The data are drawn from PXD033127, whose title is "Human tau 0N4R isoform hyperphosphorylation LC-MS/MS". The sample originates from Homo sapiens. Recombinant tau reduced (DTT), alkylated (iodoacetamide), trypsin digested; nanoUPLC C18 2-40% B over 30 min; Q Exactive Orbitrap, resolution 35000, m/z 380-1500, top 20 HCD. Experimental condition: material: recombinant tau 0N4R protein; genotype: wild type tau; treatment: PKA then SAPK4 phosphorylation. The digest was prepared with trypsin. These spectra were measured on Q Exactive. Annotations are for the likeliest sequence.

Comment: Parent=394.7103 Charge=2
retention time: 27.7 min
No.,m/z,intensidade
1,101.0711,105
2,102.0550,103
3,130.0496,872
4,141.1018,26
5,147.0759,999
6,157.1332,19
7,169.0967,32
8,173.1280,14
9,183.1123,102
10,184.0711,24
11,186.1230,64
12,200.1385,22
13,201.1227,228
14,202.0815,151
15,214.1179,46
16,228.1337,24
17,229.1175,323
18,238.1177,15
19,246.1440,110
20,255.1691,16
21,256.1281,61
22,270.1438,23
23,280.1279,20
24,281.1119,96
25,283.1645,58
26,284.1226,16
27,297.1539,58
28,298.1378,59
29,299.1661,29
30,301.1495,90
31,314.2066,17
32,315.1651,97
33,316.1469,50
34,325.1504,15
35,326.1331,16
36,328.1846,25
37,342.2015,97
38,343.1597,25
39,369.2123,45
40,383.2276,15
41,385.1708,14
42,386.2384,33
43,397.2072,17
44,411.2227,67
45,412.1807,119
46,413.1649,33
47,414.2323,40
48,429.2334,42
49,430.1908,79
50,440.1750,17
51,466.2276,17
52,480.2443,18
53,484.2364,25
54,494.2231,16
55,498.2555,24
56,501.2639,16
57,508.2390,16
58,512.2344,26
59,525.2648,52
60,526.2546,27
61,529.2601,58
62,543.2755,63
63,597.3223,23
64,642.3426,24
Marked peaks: y1 +Q 147.0759, y2 +V 246.1440, b2 +LD 229.1175, b3 +L 342.2015, b4 +S 429.2334, b5 +N 543.2755, b6 +V 642.3426, y1-NH3 130.0496, y2-H2O 228.1337, y3-NH3 343.1597, y4-NH3 430.1908, b4-H2O 411.2227, b5-H2O 525.2648, b5-NH3 526.2546, a2 201.1227, a3 314.2066, internal-SN-H2O 184.0711, internal-NV-CO 186.1230, internal-SN 202.0815, internal-NV 214.1179, internal-LSN-H2O 297.1539, internal-DLS-H2O 298.1378, internal-SNV 301.1495, internal-LSN 315.1651, internal-DLS 316.1469, internal-LSNV 414.2323, immonium Q 101.0711
Putative IDs: {"LDLSNVQ": "probable, 95%"}
Modified residues: none
Calculated mass: 787.4076 Da
Error: -1.9 ppm
Intensity explained: 76%
Backbone bonds with an ion: 5 of 6
From protein: Microtubule-associated protein tau (MAPT, P10636)
Protein's organism: Homo sapiens
Neutral mass: 787.406 Da
Peptide ends: one end was not made by the enzyme
Order not fixed by the main ion series: L1-D2